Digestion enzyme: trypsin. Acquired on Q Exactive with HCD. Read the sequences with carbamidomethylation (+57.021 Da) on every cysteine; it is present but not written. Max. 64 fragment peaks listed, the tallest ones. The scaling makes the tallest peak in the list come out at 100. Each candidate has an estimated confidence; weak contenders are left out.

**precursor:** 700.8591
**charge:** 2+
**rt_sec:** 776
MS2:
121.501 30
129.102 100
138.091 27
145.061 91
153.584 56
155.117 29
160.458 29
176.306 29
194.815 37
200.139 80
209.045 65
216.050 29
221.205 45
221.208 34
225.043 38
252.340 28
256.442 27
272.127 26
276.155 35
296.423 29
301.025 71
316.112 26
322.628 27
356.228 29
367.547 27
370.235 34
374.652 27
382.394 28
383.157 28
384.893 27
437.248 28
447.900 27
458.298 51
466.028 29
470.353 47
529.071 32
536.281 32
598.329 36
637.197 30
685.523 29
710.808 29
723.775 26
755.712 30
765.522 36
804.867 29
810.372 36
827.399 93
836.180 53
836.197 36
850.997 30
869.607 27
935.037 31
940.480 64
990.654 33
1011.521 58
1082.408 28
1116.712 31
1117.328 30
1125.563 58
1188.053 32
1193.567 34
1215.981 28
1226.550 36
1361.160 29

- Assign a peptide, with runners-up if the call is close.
  KVQNQNDIANIGS
Match confidence: firm

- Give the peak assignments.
  b7 (827.399), y2-H2O (145.061), b8 (940.480), b10 (1125.563), b9 (1011.521), b7-NH3 (810.372), b5 (598.329), y3 (276.155), b3 (356.228)

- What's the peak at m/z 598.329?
  m/z 598.329 is assigned as b5, that is, the first 5 residues (KVQNQ), charge 1+.